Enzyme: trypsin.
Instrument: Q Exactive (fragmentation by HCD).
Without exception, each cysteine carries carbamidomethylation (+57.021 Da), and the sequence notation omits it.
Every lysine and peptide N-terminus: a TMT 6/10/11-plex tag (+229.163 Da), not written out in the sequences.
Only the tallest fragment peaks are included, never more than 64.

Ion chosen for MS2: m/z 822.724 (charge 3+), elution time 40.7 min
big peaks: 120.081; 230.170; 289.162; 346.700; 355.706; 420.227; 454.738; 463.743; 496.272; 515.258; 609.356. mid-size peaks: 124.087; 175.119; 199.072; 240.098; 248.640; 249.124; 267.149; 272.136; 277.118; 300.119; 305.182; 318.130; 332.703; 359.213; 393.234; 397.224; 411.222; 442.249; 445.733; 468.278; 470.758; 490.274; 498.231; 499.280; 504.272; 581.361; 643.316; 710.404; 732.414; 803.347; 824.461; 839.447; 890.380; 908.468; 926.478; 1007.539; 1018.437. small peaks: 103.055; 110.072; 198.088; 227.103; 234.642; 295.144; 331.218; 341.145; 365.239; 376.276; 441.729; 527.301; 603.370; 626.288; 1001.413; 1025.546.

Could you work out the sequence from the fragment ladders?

Converting the precursor at m/z 822.724 (3+) to neutral mass gives 2465.150 Da.

Series: y; read from: C-terminus; start: water plus a proton (19.018):
y1 175.119: +156.101 = R
y2 289.162: +114.043 = N
y4 515.258: +226.096 = tentatively E + P, order unknown
y5 643.316: +128.058 = Q
y6 803.347: +160.031 = C(+57.02)
y7 890.380: +87.033 = S
y8 1018.437: +128.057 = Q
Between the last y ion and the whole peptide (MH+): 1447.72 = an open gap

b ladder as read from the N-terminus, with a proton (1.007) as the base:
b1 359.213: +358.206 = E with the terminal +229.16
b2 496.272: +137.059 = H
b3 609.356: +113.084 = L/I
b4 710.404: +101.048 = T
b5 839.447: +129.043 = E
b6 926.478: +87.031 = S
b7 1025.546: +99.068 = V

Given the precursor mass, the b ion at 1025.546 and the y ion at 1018.437 break bonds that are 423.18 apart: an open gap

That gives EHLTESV<gap 423.18>QSCQ<gap 226.096>NR; these steps do not settle the rest. I and L are not distinguished.

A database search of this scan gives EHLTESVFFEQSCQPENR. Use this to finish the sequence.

423.18 = FFE (calculated 423.179)
226.096 = PE (calculated 226.095)
Whole peptide: calculated 2465.148 Da, measured 2465.150.

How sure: 99%
What each peak is: 110.072 -> H immonium, 120.081 -> F immonium, 175.119 -> y1, 227.103 -> int. PE, 230.170 -> tag ion, 248.640 -> b2^2, 249.124 -> int. FE-CO, 267.149 -> int. FF-CO, 272.136 -> y2-NH3, 277.118 -> int. FE, 289.162 -> y2, 295.144 -> int. FF, 300.119 -> int. TES-H2O, 305.182 -> b3^2, 318.130 -> int. TES, 331.218 -> a1, 341.145 -> int. PEN, 346.700 -> b4-H2O^2, 355.706 -> b4^2, 359.213 -> b1, 411.222 -> b5-H2O^2, 420.227 -> b5^2, 454.738 -> b6-H2O^2, 463.743 -> b6^2, 468.278 -> a2, 496.272 -> b2, 498.231 -> y4-NH3, 504.272 -> b7-H2O^2, 515.258 -> y4, 581.361 -> a3, 609.356 -> b3, 626.288 -> y5-NH3, 643.316 -> y5, 710.404 -> b4, 803.347 -> y6, 839.447 -> b5, 890.380 -> y7, 908.468 -> b6-H2O, 926.478 -> b6, 1001.413 -> y8-NH3, 1007.539 -> b7-H2O, 1018.437 -> y8, 1025.546 -> b7